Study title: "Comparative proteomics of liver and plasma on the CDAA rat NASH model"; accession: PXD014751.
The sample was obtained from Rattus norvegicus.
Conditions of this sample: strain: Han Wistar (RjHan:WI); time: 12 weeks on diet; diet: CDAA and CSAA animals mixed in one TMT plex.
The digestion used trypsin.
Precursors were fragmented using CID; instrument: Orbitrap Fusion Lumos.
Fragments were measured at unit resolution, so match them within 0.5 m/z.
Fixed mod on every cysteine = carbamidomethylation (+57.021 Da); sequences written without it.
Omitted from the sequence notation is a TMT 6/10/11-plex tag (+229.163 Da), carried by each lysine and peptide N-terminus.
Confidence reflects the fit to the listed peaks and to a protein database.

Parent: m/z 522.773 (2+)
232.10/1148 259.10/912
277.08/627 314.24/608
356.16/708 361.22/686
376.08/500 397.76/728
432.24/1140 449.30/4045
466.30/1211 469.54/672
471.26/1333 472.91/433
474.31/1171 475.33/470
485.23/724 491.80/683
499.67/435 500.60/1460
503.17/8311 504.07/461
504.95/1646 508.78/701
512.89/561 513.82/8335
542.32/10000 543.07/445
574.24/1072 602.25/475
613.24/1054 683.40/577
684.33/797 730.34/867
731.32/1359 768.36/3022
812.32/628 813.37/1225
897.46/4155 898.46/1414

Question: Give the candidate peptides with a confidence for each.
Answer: LGAAPEEE
Estimated confidence: 0.98

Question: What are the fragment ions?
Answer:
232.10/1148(?) 259.10/912(y2-H2O)
277.08/627(y2) 314.24/608(?)
356.16/708(?) 361.22/686(?)
376.08/500(?) 397.76/728(?)
432.24/1140(?) 449.30/4045(?)
466.30/1211(?) 469.54/672(?)
471.26/1333(b3) 472.91/433(?)
474.31/1171(?) 475.33/470(?)
485.23/724(y4-H2O) 491.80/683(?)
499.67/435(?) 500.60/1460(?)
503.17/8311(y4) 504.07/461(y4 iso1)
504.95/1646(?) 508.78/701(?)
512.89/561(?) 513.82/8335(precursor-H2O^2)
542.32/10000(b4) 543.07/445(?)
574.24/1072(y5) 602.25/475(?)
613.24/1054(?) 683.40/577(?)
684.33/797(y7-H2O) 730.34/867(?)
731.32/1359(?) 768.36/3022(b6)
812.32/628(?) 813.37/1225(?)
897.46/4155(b7) 898.46/1414(b7 iso1)

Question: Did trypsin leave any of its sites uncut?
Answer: No missed sites.